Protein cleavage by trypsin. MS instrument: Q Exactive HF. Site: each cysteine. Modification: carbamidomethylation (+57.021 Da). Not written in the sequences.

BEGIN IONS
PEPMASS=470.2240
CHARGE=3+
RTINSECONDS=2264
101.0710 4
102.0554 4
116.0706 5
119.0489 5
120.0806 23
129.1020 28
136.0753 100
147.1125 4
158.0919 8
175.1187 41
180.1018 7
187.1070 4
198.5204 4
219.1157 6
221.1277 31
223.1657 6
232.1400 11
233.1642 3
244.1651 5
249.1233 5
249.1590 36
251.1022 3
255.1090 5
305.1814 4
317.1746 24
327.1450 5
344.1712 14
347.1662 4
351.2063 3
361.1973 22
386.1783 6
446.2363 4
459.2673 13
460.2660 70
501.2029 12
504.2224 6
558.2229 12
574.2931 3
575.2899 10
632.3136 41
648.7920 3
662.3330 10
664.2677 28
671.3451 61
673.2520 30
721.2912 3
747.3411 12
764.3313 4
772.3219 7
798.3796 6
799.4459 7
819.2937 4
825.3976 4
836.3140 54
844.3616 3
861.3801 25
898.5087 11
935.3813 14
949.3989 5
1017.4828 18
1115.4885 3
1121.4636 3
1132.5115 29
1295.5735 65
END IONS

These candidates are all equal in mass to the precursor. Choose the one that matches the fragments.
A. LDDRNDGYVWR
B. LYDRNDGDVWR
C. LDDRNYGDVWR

B (LYDRNDGDVWR).

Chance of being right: 0.99
Ions assigned:
136.0753,imm Y
158.0919,y1-NH3
175.1187,y1
249.1590,a2
344.1712,y2-NH3
361.1973,y2
386.1783,internal DRN
460.2660,y3
501.2029,internal DRND
575.2899,y4
632.3136,y5
747.3411,y6
844.3616,y7-NH3
861.3801,y7
949.3989,b8
1017.4828,y8
1115.4885,y9-NH3
1132.5115,y9
1295.5735,y10